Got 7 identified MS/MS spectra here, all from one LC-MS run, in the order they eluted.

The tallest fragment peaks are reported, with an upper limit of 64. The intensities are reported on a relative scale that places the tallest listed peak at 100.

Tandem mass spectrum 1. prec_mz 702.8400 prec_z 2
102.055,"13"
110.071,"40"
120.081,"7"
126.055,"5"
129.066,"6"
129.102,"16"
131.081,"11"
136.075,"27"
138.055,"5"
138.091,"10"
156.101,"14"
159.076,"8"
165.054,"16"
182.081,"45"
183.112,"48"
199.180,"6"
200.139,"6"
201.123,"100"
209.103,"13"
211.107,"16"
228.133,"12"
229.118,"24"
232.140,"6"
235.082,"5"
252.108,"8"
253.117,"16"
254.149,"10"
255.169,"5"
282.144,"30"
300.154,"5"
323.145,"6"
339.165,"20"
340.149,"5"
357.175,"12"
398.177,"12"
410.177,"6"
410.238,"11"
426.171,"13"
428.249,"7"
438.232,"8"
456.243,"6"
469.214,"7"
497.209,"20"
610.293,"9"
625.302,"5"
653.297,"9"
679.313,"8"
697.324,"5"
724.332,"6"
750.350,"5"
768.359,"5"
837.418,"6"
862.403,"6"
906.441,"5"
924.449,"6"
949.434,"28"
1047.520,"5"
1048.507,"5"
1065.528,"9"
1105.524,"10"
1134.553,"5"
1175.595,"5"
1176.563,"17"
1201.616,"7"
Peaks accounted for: 201.12 is a2, 182.08 is y1, 110.07 is imm(H), 282.14 is b3-H2O, 949.43 is y9, 136.08 is imm(Y), 229.12 is b2, 339.17 is b4-H2O, 1176.56 is y12, 253.12 is y2, 211.11 is b2-H2O, 102.06 is a1, 426.17 is SSNH internal, 209.10 is HA internal, 357.18 is b4, 228.13 is VAG internal, 131.08 is SA-CO internal, 1105.52 is y11, 1065.53 is b11, 159.08 is SA internal, 252.11 is NH internal, 438.23 is b5-H2O, 428.25 is a5, 323.15 is NHA internal, 862.40 is y8, 129.07 is AG internal, 410.18 is SNHA internal, 456.24 is b5, 340.15 is y3, 1048.51 is y10, 300.15 is b3, 1047.52 is b11-H2O, 1134.55 is b12-H2O
Plausible peptides:
1. EVAGVSSNHALSAY, 0.99
Formula: C60H93N17O22
Matched intensity: 65%
Protein match: Barrier-to-autointegration factor 1 (Bma-baf-1, A0A0K0J385)
Species: Brugia malayi
Residues the ladder does not order: E1-V2, S7-L11

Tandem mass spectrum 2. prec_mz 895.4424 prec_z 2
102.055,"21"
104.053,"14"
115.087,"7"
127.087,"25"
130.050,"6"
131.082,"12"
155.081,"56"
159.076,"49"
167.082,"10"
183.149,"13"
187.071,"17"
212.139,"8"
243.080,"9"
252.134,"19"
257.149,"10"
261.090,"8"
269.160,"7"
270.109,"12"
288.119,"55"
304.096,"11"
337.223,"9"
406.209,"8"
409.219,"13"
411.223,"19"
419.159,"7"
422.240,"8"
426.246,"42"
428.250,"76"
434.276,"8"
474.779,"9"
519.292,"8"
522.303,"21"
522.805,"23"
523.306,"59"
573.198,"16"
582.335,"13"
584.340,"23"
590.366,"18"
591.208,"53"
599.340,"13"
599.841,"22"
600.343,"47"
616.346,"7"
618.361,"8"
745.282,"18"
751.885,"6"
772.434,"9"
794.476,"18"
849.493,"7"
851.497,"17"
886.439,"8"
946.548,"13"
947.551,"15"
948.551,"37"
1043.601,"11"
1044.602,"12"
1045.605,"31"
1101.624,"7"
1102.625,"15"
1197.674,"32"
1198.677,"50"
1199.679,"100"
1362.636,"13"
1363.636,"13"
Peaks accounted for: 1199.68 is y13 2nd isotope, 523.31 is y11++ 2nd isotope, 288.12 is b3, 591.21 is b6, 1198.68 is y13 isotope, 159.08 is b2, 600.34 is y13++ 2nd isotope, 426.25 is y4, 948.55 is y10 2nd isotope, 1197.67 is y13, 1045.61 is y11 2nd isotope, 522.81 is y11++ isotope, 599.84 is y13++ isotope, 522.30 is y11++, 102.06 is imm(E), 252.13 is PGP internal, 745.28 is b8, 573.20 is b6-H2O, 947.55 is y10 isotope, 104.05 is imm(M), 582.34 is y6, 1363.64 is b15 isotope, 599.34 is y13++, 409.22 is y4-NH3, 1362.64 is b15, 946.55 is y10, 270.11 is b3-H2O, 1044.60 is y11 isotope, 131.08 is a2, 304.10 is MGD internal, 1043.60 is y11, 406.21 is PGPPG internal, 519.29 is PPGPIG internal, 422.24 is PGPIG internal, 849.49 is y9, 419.16 is b4
Plausible peptides:
1. TGEMGDPGPPGPIGVPGPR with an M+2 precursor, 0.99
Formula: C77H122N22O25S
Matched intensity: 67%
Residues the ladder does not order: T1-G2, G5-D6, P7-G8, G11-I13, G14-V15, P16-R19

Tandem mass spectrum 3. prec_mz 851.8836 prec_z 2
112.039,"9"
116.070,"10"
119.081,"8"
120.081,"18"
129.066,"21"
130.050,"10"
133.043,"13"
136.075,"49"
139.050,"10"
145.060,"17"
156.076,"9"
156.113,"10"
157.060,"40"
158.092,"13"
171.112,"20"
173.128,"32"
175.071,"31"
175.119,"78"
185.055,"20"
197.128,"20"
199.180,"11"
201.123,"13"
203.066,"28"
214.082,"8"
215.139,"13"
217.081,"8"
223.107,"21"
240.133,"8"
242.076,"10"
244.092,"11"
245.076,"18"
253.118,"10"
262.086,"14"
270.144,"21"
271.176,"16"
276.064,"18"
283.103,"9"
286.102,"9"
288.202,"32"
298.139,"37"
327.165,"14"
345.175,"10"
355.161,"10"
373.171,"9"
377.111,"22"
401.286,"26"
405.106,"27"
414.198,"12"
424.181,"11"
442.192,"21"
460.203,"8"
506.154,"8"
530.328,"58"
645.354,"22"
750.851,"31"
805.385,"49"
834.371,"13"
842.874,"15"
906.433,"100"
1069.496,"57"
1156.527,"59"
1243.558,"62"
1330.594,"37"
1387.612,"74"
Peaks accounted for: 906.43 is y7, 175.12 is y1, 1387.61 is y12, 1243.56 is y10, 1156.53 is y9, 530.33 is y4, 1069.50 is y8, 136.08 is imm(Y), 805.39 is y6, 298.14 is b3-H2O, 1330.59 is y11, 173.13 is SI-CO internal, 288.20 is y2, 750.85 is y13++, 175.07 is a2, 203.07 is b2, 405.11 is C(+57.02)DE internal, 401.29 is y3, 645.35 is y5, 377.11 is TC(+57.02)D internal, 442.19 is b5-H2O, 171.11 is IG internal, 185.06 is b2-H2O, 276.06 is C(+57.02)D internal, 245.08 is DE internal, 145.06 is GS internal, 271.18 is y2-NH3, 842.87 is parent-H2O++, 262.09 is TC(+57.02) internal, 158.09 is y1-NH3, 201.12 is SI internal, 133.04 is imm(C(cam)), 345.18 is a4, 355.16 is b4-H2O, 373.17 is b4, 460.20 is b5, 506.15 is TC(+57.02)DE internal, 217.08 is DE-CO internal
Plausible peptides:
1. N(+0.98)SIGSSSYTC(+57.02)DEIIR, 0.98
Formula: C69H111N19O29S
Matched intensity: 77%
Protein match: Cytosol aminopeptidase domain-containing protein (Bma-lap-2, A0A4E9FSX9)
Species: Brugia malayi
Residues the ladder does not order: N1-S2

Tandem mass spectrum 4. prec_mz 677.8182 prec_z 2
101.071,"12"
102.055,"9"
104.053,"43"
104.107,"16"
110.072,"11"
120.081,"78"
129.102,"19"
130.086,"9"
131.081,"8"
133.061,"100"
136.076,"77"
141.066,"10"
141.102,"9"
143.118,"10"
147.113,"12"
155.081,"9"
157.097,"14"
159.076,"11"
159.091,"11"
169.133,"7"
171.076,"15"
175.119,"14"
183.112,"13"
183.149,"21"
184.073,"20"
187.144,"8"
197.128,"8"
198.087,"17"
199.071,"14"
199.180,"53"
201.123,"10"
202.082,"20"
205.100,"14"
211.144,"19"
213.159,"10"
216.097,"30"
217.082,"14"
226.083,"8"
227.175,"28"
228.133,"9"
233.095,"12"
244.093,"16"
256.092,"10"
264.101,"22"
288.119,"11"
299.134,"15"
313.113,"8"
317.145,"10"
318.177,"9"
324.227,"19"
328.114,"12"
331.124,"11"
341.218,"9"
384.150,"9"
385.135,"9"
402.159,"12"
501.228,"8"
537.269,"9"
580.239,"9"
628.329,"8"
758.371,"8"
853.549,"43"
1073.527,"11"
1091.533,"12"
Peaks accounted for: 133.06 is y1, 120.08 is imm(F), 199.18 is a2, 104.05 is imm(M), 227.18 is b2, 264.10 is y2, 299.13 is TNT-H2O internal, 1091.53 is b10, 402.16 is NSEA internal, 288.12 is SEA internal, 1073.53 is b10-H2O, 331.12 is NSE internal, 317.15 is TNT internal, 580.24 is y5, 341.22 is b3, 102.06 is imm(E), 758.37 is b7-NH3, 313.11 is NSE-H2O internal, 628.33 is b6
Plausible peptides:
1. LLNSEAFTNTMN, 0.99
Formula: C57H91N15O21S
Matched intensity: 41%
Residues the ladder does not order: S4-A6, T8-T10

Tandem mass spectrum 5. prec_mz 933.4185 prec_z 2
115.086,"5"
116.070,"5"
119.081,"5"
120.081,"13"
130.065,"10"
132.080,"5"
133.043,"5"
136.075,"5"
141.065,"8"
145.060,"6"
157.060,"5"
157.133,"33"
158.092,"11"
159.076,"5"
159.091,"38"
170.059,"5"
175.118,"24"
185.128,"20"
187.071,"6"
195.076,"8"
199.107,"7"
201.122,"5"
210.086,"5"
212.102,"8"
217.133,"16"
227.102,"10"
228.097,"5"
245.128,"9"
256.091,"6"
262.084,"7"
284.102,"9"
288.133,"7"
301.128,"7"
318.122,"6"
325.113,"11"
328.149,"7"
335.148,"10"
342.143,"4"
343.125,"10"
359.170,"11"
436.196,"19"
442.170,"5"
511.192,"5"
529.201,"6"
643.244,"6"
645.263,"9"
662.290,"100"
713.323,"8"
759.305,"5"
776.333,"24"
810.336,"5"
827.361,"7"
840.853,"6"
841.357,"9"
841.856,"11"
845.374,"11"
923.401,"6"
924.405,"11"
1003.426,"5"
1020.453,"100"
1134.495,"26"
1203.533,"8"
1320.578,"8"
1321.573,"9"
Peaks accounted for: 662.29 is y5, 1020.45 is y8, 159.09 is imm(W), 157.13 is a2, 1134.50 is y9, 175.12 is y1, 776.33 is y6, 185.13 is b2, 436.20 is y3, 217.13 is PF-CO internal, 120.08 is imm(F), 845.37 is b8, 359.17 is NPF internal, 158.09 is y1-NH3, 924.41 is parent-NH3++, 841.86 is y14++ 2nd isotope, 227.10 is PE internal, 335.15 is y2, 841.36 is y14++ isotope, 645.26 is y5-NH3, 245.13 is PF internal, 1321.57 is y10 isotope, 212.10 is NP internal, 141.07 is GT-H2O internal, 1203.53 is b11, 713.32 is b7-H2O, 1320.58 is y10, 199.11 is PE-CO internal, 262.08 is TC(+57.02) internal, 288.13 is TW internal, 301.13 is WN internal, 328.15 is PET internal, 827.36 is b8-H2O, 840.85 is y14++, 923.40 is y7, 318.12 is y2-NH3, 1003.43 is y8-NH3, 759.31 is y6-NH3, 201.12 is LS internal, 159.08 is GT internal, 133.04 is imm(C(cam))
Plausible peptides:
1. ALSN(+0.98)GTWNPFNPETC(+57.02)R with an M+1 precursor, 0.90
Formula: C80H117N23O27S
Matched intensity: 82%
Protein match: Bm5096 (Bm5096, A0A0K0JHI4)
Species: Brugia malayi
Residues the ladder does not order: A1-L2, S3-T6, P12-E13

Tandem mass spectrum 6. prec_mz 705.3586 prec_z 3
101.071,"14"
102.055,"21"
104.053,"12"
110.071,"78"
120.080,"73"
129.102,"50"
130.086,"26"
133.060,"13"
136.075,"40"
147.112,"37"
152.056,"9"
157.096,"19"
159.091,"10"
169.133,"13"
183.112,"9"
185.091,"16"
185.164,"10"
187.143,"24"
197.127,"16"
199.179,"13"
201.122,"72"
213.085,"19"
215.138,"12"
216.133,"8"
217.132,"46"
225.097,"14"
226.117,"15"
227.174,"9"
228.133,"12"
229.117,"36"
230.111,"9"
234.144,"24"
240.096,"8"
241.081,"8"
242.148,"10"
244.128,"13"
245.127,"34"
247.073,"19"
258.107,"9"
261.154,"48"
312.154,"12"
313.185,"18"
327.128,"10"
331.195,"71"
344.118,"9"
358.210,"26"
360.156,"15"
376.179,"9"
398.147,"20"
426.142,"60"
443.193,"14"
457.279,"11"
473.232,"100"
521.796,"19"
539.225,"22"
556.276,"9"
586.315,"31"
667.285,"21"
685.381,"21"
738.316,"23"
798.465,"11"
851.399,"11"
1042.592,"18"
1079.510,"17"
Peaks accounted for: 473.23 is y4, 120.08 is imm(F), 201.12 is a2, 129.10 is y1-H2O, 261.15 is y2, 147.11 is y1, 229.12 is b2, 586.32 is y5, 358.21 is PFL internal, 130.09 is y1-NH3, 685.38 is y6, 102.06 is imm(E), 521.80 is y9++, 1042.59 is y9, 101.07 is imm(Q), 244.13 is y2-NH3, 457.28 is PFLV internal, 798.47 is y7, 327.13 is PDN internal, 376.18 is y3, 344.12 is NND internal
Plausible peptides:
1. DLINNDQQEPFLVIPDNK with an M+2 precursor, 0.85
Formula: C93H146N24O32
Matched intensity: 43%
Protein match: BMA-UBXN-6 (Bma-ubxn-6, A0A0H5SCP3)
Species: Brugia malayi
Residues the ladder does not order: D1-L2, I3-E9, P10-F11

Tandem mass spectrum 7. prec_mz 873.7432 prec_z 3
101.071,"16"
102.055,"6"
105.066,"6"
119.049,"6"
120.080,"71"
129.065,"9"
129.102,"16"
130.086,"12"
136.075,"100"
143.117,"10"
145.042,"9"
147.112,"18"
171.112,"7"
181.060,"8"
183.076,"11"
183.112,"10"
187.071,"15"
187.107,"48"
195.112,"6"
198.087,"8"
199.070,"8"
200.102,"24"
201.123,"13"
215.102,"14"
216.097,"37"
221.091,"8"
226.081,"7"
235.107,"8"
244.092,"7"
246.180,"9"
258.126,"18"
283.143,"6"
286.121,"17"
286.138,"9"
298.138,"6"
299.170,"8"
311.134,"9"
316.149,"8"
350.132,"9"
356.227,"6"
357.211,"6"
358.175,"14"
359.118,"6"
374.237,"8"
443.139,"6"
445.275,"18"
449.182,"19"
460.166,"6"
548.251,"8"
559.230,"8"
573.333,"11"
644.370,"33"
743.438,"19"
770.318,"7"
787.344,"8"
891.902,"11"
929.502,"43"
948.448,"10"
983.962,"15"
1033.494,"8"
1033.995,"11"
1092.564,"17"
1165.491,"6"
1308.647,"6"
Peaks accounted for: 136.08 is imm(Y), 120.08 is imm(F), 187.11 is a2, 929.50 is y9, 216.10 is TN internal, 644.37 is y6, 200.10 is AQ internal, 743.44 is y7, 147.11 is y1, 445.28 is y4, 1092.56 is y10, 101.07 is imm(Q), 129.10 is y1-H2O, 187.07 is GE internal, 215.10 is b2, 201.12 is VT internal, 130.09 is y1-NH3, 573.33 is y5, 183.11 is VT-H2O internal, 143.12 is VA-CO internal, 350.13 is YGE internal, 286.14 is GEV internal, 246.18 is y2, 559.23 is b5, 299.17 is VAQ internal, 316.15 is b3, 235.11 is FS internal, 787.34 is b7, 374.24 is y3, 221.09 is YG internal, 198.09 is TN-H2O internal, 226.08 is NE-H2O internal, 244.09 is NE internal, 770.32 is b7-NH3, 171.11 is VA internal, 1165.49 is b10, 298.14 is b3-H2O, 357.21 is y3-NH3, 102.06 is imm(E), 356.23 is y3-H2O, 460.17 is TNED internal, 359.12 is NED internal
Plausible peptides:
1. DVTNEDLSQYFSQYGEVAQAQVK, 0.99
Formula: C114H171N29O42
Matched intensity: 76%
Protein match: BMA-SQD-1 (bma-sqd-1, A0A0K0JQX1)
Species: Brugia malayi
Residues the ladder does not order: D1-V2, N4-E5, D6-L7, S8-Y10, F11-Q13, G15-E16

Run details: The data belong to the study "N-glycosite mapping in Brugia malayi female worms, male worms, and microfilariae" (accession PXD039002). The sample analysed here came from Brugia malayi. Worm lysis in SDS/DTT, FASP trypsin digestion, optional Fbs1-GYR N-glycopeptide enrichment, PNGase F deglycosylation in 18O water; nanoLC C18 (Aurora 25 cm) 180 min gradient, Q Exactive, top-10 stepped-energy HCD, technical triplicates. The sample: material: microfilariae; time: microfilariae; treatment: PNGase F deglycosylation in 18O water; extract: total tryptic peptides (no enrichment). Digestion was done with trypsin. Mass spectrometer: Q Exactive. Fragmentation method: HCD.